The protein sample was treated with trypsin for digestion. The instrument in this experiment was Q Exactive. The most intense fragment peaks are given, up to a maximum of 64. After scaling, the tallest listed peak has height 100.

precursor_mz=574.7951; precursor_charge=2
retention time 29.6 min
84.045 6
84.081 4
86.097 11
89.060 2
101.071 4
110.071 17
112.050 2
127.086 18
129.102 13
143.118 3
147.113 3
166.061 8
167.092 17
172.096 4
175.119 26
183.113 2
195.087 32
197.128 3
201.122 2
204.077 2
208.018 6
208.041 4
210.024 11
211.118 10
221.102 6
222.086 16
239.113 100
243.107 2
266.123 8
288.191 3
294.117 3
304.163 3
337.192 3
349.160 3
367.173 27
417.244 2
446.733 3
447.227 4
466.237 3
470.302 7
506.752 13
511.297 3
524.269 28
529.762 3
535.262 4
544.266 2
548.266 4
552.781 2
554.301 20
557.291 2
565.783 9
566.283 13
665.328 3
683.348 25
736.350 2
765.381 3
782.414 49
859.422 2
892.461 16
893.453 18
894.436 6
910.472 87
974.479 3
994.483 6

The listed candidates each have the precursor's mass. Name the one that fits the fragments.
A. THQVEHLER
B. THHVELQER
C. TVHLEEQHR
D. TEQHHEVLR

A

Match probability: 99%
Annotation:
mz,ion
175.119,y1
304.163,y2
417.244,y3
554.301,y4
683.348,y5
782.414,y6
910.472,y7
524.269,y8(2+)
239.113,b2
367.173,b3
466.237,b4
974.479,b8
665.328,y5-18
765.381,y6-17
892.461,y7-18
893.453,y7-17
446.733,y7-18(2+)
447.227,y7-17(2+)
221.102,b2-18
349.160,b3-18
211.118,a2
565.783,precursor-18(2+)
566.283,precursor-17(2+)
266.123,int(HQ)
84.045,imm E-18
86.097,imm L/I
101.071,imm Q
110.071,imm H